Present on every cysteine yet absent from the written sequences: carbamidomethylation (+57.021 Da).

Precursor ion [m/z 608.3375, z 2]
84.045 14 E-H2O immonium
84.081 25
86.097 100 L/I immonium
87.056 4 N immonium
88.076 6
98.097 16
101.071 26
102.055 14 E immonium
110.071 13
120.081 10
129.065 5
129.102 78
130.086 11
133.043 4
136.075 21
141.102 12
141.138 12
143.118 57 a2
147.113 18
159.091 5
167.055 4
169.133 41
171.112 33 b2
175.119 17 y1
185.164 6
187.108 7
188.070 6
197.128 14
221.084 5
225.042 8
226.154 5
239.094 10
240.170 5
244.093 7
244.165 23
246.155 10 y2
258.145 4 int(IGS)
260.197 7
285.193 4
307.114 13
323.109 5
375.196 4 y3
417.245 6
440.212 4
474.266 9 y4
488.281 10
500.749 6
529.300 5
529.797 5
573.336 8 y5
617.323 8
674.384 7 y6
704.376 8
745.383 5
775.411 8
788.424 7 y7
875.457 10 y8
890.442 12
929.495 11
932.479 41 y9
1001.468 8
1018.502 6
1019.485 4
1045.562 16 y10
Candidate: AVIGSNTVVEAR
Certainty: 0.99
Mods: none
Mass error: -1.2 ppm
Cleavages seen: 10 of 11
Specificity: one end was not made by the enzyme

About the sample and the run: Sample details: material: lung. Digested with trypsin. Peptides were fragmented with HCD.